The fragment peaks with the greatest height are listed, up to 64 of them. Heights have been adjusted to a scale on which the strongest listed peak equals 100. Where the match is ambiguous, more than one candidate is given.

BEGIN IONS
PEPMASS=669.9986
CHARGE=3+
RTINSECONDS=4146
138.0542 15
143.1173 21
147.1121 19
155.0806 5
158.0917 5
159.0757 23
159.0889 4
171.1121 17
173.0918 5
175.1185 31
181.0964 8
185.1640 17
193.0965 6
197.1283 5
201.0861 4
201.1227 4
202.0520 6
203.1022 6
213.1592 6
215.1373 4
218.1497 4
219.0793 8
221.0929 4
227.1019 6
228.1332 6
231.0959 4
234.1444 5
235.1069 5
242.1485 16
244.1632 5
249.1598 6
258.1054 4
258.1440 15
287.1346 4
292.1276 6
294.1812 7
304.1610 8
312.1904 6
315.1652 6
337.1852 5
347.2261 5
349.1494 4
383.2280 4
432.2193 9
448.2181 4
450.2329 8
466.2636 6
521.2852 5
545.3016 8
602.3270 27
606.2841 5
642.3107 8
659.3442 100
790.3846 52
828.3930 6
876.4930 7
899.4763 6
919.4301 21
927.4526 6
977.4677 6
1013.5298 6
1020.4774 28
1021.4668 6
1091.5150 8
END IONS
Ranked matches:
1) SAVGYQPTLATEMGGLQER, confident
Elemental formula: C85H138N24O30S | Calculated monoisotopic mass: 2006.9731 Da | Precursor mass error: +0.4 ppm | Bond coverage: 14 of 18 | Species: Phaeocystis antarctica
Ion assignments: 175.1185 y1; 304.1610 y2; 432.2193 y3; 545.3016 y4; 602.3270 y5; 659.3442 y6; 790.3846 y7; 919.4301 y8; 1020.4774 y9; 1091.5150 y10; 159.0757 b2; 258.1440 b3; 315.1652 b4; 606.2841 b6; 158.0917 y1-17; 287.1346 y2-17; 143.1173 int AV-28; 155.0806 int AT-18; 171.1121 int AV; 173.0918 int AT; 193.0965 int GY-28; 197.1283 int TL-18; 203.1022 int TE-28; 215.1373 int TL; 221.0929 int GY; 228.1332 int AVG; 231.0959 int TE; 242.1485 int LQ; 258.1054 int QE; 292.1276 int YQ; 294.1812 int PTL-18; 312.1904 int PTL; 349.1494 int GYQ; 383.2280 int PTLA; 448.2181 int VGYQ

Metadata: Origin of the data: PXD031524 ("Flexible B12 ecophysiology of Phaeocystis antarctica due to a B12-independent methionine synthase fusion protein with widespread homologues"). The origin of the sample is Phaeocystis antarctica. For digestion, trypsin was used. MS/MS acquired on Q Exactive.